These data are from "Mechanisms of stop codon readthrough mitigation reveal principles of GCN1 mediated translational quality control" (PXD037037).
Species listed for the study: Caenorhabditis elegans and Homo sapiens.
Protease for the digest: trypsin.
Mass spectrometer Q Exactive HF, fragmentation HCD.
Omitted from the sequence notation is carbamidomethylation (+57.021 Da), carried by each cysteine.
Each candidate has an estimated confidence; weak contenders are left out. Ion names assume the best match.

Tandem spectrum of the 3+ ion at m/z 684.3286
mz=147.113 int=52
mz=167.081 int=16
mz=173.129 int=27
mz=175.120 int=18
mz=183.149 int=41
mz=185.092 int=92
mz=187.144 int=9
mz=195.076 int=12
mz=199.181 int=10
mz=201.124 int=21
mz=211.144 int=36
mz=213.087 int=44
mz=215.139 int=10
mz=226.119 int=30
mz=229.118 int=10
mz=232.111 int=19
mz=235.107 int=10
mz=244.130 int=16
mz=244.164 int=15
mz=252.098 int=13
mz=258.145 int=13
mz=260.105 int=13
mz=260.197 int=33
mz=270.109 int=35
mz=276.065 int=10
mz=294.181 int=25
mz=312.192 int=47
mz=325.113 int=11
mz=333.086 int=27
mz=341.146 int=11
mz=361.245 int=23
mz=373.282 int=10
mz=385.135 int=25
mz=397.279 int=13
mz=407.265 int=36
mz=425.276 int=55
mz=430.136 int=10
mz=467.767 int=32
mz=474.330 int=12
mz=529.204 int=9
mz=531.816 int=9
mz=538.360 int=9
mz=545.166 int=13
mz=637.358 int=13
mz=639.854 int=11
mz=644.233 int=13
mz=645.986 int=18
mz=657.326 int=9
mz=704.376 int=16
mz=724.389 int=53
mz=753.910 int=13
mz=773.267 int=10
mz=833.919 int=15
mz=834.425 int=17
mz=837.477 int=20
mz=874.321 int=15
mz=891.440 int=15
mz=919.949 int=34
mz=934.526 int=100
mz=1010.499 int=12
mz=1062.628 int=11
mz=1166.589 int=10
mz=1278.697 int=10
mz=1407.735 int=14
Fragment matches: 147.11: y(1), 173.13: internal IS-CO, 183.15: internal PI-CO, 185.09: a(2), 187.14: internal TL-CO, 195.08: b(2)-H2O, 201.12: internal IS, 211.14: internal PI, 213.09: b(2), 215.14: internal TL, 229.12: internal VE, 232.11: internal CV-CO, 235.11: internal SF, 244.13: internal DK, 252.10: b(3)-H2O, 260.11: internal CV, 260.20: y(2), 270.11: b(3), 276.07: internal DC, 333.09: internal GDC, 361.25: y(3), 385.14: b(4), 467.77: y(8)(2+), 531.82: y(9)(2+), 545.17: b(5), 637.36: y(5), 639.85: y(11)(2+), 644.23: b(6), 645.99: y(17)(3+), 704.38: y(12)(2+), 724.39: y(6), 753.91: y(13)(2+), 773.27: b(7), 833.92: y(14)(2+), 834.43: y(14)(2+) isotope, 837.48: y(7), 874.32: b(8), 891.44: y(15)(2+), 919.95: y(16)(2+), 934.53: y(8), 1062.63: y(9), 1278.70: y(11), 1407.74: y(12)
Rank 1: DPGDCVETDKPISFETLK (confidence 0.99)
Molecular formula: C88H139N21O33S
Error: +3.6 ppm
Bond coverage: 16 of 17
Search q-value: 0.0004
Source protein: Beta-galactosidase (bgal-1, Q27526)
Position in protein: 412-429
Organism: Caenorhabditis elegans